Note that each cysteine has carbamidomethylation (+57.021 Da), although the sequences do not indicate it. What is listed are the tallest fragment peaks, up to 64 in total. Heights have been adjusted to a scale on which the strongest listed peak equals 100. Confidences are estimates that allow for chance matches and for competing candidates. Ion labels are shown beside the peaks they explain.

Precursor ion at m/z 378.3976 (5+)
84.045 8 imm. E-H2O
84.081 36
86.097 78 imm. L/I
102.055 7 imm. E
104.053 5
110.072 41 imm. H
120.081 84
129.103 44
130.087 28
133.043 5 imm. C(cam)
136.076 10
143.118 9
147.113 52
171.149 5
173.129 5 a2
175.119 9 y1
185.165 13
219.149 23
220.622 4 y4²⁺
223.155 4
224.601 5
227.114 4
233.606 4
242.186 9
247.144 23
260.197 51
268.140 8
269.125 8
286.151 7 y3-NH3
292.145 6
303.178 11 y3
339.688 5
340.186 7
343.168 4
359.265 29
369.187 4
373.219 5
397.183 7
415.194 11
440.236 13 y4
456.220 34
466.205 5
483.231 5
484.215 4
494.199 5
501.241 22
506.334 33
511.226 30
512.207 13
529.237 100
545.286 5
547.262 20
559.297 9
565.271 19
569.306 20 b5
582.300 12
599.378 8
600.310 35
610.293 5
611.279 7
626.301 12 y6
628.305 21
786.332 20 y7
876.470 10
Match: LSRPDIHLGLCGEHGAR - very likely
PTMs: only the fixed ones
Formula: C79H130N28O24S
Monoisotopic mass: 1886.9533 Da
Mass error: -0.9 ppm
Share of listed intensity explained: 21%
Bonds covered: 6 of 16
Order not shown by the fragments: L1-D5, I6-L10, G12-E13, G15-A16
Apparently also in the isolation window: ERENVFVLK (3+), giving y1 147.113, y2 260.197, y3 359.265, b3 415.194, y4 506.334, b4 529.237, b5 628.305

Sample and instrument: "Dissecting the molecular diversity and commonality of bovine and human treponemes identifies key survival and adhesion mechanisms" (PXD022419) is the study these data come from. Conditions of this sample: organism: Treponema phagedenis; material: cell pellet. The protein sample was treated with trypsin for digestion. Instrument | Q Exactive.